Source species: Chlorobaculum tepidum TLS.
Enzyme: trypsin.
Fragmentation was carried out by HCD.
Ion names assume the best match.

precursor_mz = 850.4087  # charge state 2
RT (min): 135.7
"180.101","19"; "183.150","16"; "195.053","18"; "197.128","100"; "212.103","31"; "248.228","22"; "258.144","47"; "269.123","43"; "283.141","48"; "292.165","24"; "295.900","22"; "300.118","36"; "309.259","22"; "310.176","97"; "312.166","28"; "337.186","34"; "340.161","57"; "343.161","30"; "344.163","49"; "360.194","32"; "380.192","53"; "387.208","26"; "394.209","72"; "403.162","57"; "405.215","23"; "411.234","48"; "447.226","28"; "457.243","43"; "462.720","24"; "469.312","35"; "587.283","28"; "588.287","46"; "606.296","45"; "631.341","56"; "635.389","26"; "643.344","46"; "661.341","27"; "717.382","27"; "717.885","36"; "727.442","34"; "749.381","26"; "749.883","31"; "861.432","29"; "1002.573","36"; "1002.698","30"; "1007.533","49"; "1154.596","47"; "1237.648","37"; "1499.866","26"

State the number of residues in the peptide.
Residues: 15.

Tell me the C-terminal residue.
Lysine, symbol K.

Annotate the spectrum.
* 310.18 = y2
* 457.24 = y3
* 643.34 = y5
* 1007.53 = y9
* 1154.60 = y10
* 749.38 = y13^2
* 300.12 = b3
* 292.17 = y2-H2O
* 717.38 = y13-CH4SO^2
* 717.89 = y13-CH4SO^2 M+1
* 749.88 = y13^2 M+1

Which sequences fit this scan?
SDPVM[Oxidation]FGHAVSVFYK - very high, 99%

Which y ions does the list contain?
y2, y3, y5, y9, y10 and y13.

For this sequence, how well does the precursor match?
Theoretical m/z 850.4111; mass error -2.8 ppm.

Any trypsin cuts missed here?
There are none.